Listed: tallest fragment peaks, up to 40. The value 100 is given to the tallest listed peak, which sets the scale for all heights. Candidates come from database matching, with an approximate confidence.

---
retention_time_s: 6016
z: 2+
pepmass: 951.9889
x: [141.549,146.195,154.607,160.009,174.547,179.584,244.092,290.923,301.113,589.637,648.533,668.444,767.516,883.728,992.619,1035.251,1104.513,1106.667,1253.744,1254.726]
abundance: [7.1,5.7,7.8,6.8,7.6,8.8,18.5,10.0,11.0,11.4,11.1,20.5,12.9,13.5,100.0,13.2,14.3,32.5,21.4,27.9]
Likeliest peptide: NEGADYFNPQVGPVILR[Methyl]
Confidence in the match: less likely
Other possibilities: none found
Fragment matches: {"992.619": "y9", "1106.667": "y10", "1253.744": "y11", "668.444": "y6", "244.092": "b2", "767.516": "y7", "301.113": "b3"}

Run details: The sample: organism: bacterioplankton community (unclassified bacteria); material: seawater, 0.2-3 µm filter fraction (free-living bacteria); setting: coastal North Sea, 1 m depth, spring phytoplankton bloom; time: sampling day 7; time of day: 9 pm (late); fraction: gel slice 19. Digested with trypsin. Note that the data were acquired on Q Exactive with HCD fragmentation.